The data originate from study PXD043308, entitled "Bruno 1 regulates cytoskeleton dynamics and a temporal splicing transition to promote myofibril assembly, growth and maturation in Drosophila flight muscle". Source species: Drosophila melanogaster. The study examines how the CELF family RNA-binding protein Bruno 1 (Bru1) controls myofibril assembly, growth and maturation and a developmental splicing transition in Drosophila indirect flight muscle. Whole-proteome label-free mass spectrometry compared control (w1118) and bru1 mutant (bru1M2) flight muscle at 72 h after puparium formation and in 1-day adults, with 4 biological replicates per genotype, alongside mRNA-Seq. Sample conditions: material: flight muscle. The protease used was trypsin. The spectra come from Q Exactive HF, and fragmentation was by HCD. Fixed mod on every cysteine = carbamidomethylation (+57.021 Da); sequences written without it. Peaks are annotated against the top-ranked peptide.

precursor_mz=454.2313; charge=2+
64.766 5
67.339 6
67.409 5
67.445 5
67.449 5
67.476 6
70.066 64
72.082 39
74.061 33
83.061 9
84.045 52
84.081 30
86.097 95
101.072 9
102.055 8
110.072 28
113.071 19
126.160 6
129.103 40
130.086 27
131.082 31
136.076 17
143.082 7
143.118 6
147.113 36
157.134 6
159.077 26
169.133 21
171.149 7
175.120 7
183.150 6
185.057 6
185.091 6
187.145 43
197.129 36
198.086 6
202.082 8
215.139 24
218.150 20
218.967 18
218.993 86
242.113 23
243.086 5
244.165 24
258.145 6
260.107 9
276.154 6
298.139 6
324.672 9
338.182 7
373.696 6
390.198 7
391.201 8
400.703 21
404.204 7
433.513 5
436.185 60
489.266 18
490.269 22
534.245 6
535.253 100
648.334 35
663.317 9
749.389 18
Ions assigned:
y(4) 535.253
immonium L/I 86.097
y(3) 436.185
immonium E-H2O 84.045
y(1)-H2O 129.103
immonium V 72.082
y(1) 147.113
y(5) 648.334
immonium T 74.061
a(2) 131.082
immonium K-NH3 84.081
y(1)-NH3 130.086
b(2) 159.077
b(3)-H2O 242.113
y(6) 749.389
y(5)²⁺ 324.672
immonium E 102.055
y(2) 276.154
y(2)-H2O 258.145
Hits: {"ASTLVCEK": "99%"}
PTMs: only the fixed ones | Molecular formula: C37H66N10O14S | Calculated mass: 906.4481 Da | Bond coverage: 6 of 7 | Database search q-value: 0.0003 | Observed mass: 906.448 Da | Order taken from the database: A1-S2